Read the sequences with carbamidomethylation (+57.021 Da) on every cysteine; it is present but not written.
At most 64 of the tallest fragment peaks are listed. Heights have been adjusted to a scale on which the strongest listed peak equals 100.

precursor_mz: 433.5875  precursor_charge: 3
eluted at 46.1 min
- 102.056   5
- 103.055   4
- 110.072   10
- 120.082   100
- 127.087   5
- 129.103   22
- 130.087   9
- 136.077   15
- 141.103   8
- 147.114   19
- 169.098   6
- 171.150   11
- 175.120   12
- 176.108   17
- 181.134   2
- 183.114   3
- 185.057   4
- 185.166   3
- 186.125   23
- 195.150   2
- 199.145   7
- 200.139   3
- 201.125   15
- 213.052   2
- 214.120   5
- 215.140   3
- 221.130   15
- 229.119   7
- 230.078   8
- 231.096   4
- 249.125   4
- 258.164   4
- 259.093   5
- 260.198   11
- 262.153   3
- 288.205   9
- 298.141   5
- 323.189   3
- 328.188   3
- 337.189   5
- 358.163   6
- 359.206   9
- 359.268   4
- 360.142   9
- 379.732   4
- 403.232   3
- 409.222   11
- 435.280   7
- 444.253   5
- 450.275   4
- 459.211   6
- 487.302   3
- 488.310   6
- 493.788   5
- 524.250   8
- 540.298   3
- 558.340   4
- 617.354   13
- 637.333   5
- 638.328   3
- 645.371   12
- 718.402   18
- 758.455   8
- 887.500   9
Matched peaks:
immonium E 102.056
y1 175.120
a2 186.125
b2 214.120
y2 262.153
y6^2 323.189
y3 359.206
y7^2 379.732
y8^2 444.253
y4 487.302
y9^2 493.788
y5 558.340
y6 645.371
y7 758.455
y8 887.500
What it could be:
#1 NVVVELSAKPSR - very high
Precursor mass error: +4.1 ppm
Intensity explained: 19%
Bond coverage: 10 of 11
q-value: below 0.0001
Order taken from the database: N1-V2
Another precursor seems to contribute: FTEEVIK, 2+, precursor 433.24. Ions: y1 147.114, b2 249.125, y2 260.198, y3 359.268, y4 488.310, y5 617.354, y6 718.402

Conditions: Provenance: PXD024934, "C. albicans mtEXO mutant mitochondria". The sample was taken from Candida albicans. Sample details: material: isolated mitochondria; extract: FASP trypsin digest. enzyme=trypsin. For these measurements the instrument was LTQ Orbitrap Elite and fragmentation was done by HCD.